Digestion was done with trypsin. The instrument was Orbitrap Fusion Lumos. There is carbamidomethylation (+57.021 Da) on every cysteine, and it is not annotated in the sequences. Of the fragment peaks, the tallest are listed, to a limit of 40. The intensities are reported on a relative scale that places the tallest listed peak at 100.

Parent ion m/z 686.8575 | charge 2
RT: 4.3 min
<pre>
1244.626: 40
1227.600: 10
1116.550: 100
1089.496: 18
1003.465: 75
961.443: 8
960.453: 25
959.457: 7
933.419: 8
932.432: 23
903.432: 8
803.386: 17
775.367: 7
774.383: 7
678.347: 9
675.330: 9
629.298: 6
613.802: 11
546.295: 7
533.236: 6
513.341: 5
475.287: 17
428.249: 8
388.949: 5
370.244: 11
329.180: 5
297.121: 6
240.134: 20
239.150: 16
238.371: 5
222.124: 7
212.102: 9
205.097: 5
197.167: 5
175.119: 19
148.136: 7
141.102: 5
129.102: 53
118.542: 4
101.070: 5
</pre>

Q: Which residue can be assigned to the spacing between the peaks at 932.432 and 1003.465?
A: The gap equals 71.033 and corresponds to alanine (A), which has a residue mass of 71.037.

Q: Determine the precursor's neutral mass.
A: Neutral mass: 1371.700 Da; formula: (m/z − 1.00728) × 2.

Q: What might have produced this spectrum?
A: KQLAEQEELER 99%

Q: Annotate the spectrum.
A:
- y1 +R, 175.119
- y4 +ELE, 546.295
- y5 +E, 675.330
- y6 +Q, 803.386
- y7 +E, 932.432
- y8 +A, 1003.465
- y9 +L, 1116.550
- b3 +KQL, 370.244
- y10-H2O++, 613.802
- b2-H2O, 239.150
- b2-NH3, 240.134
- precursor-NH3++, 678.347
- Q immonium, 101.070